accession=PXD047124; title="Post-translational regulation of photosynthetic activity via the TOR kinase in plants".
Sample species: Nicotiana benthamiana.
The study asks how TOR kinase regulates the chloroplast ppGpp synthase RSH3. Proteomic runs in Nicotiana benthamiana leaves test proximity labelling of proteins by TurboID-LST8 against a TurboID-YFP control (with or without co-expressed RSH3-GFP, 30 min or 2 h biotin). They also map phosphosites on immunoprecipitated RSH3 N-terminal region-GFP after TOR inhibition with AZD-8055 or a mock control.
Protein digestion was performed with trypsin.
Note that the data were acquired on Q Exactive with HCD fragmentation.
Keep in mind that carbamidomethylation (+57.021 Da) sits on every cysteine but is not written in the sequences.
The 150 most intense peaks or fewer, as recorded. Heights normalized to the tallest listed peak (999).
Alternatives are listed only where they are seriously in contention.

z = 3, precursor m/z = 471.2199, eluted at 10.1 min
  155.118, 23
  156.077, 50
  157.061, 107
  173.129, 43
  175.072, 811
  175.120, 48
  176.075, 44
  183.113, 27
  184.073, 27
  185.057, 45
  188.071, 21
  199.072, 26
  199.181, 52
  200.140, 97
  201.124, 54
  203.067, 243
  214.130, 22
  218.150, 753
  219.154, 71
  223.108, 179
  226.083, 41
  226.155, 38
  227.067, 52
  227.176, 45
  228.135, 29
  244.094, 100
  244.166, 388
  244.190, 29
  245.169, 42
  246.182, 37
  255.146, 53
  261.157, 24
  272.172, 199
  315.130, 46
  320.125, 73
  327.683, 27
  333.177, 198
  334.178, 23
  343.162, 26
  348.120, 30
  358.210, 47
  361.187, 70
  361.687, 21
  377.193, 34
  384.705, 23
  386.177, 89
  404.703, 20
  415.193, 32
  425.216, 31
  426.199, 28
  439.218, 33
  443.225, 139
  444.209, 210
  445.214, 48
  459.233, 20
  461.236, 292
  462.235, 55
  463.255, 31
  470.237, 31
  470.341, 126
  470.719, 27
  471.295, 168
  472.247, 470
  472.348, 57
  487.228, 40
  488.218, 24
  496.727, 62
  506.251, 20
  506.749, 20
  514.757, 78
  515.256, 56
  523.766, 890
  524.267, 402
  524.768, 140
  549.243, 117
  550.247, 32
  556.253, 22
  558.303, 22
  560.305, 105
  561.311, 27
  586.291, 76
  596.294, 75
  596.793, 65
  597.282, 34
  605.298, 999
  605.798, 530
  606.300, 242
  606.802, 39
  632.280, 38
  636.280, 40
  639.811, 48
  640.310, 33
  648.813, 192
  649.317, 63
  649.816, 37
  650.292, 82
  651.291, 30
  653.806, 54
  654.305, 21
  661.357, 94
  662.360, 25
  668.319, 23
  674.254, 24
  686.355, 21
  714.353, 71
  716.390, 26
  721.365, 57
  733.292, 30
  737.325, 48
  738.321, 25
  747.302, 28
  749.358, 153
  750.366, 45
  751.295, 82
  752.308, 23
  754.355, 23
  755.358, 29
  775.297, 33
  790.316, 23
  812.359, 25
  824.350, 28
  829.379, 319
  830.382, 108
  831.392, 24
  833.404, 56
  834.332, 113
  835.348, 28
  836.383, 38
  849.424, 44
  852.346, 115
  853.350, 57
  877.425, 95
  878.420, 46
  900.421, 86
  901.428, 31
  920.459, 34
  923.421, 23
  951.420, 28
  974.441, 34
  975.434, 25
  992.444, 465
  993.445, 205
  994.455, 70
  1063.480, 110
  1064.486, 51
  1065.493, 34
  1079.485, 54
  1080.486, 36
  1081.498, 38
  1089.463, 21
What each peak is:
m/z 175.072: a2
m/z 176.075: a2 iso1
m/z 185.057: b2-H2O
m/z 200.140: y2-H2O
m/z 201.124: y2-NH3
m/z 203.067: b2
m/z 214.130: internal GR
m/z 218.150: y2
m/z 219.154: y2 iso1
m/z 228.135: internal VQ
m/z 244.094: internal QD
m/z 315.130: internal QDA
m/z 333.177: y3
m/z 334.178: y3 iso1
m/z 343.162: internal VQD
m/z 348.120: b3-H2O
m/z 377.193: internal YGR
m/z 386.177: internal GRGD
m/z 443.225: y4-H2O
m/z 444.209: y4-NH3
m/z 445.214: y4-NH3 iso1
m/z 461.236: y4
m/z 462.235: y4 iso1
m/z 514.757: y10-H2O 2+
m/z 515.256: y10-H2O 2+ iso1
m/z 523.766: y10 2+
m/z 524.267: y10 2+ iso1
m/z 524.768: y10 2+ iso2
m/z 560.305: y5
m/z 561.311: y5 iso1
m/z 596.294: y11-H2O 2+
m/z 596.793: y11-H2O 2+ iso1
m/z 605.298: y11 2+
m/z 605.798: y11 2+ iso1
m/z 606.300: y11 2+ iso2
m/z 606.802: y11 2+ iso3
m/z 636.280: b6
m/z 639.811: y12-H2O 2+
m/z 640.310: y12-H2O 2+ iso1
m/z 648.813: y12 2+
m/z 649.317: y12 2+ iso1
m/z 649.816: y12 2+ iso2
m/z 661.357: y6
m/z 662.360: y6 iso1
m/z 733.292: b7-H2O
m/z 751.295: b7
m/z 824.350: a8
m/z 833.404: y8
m/z 834.332: b8-H2O
m/z 852.346: b8
m/z 853.350: b8 iso1
m/z 923.421: a9
m/z 951.420: b9
m/z 1079.485: b10
m/z 1080.486: b10 iso1
m/z 1081.498: b10 iso2
Interpretation: DSYGRGDTVQDAK
Certainty: 0.99
Precursor mass error: +0.2 ppm
Backbone bonds with an ion: 10 of 12
Observed mass: 1410.638 Da
Residues whose order the peaks leave open: G4-R5, A12-K13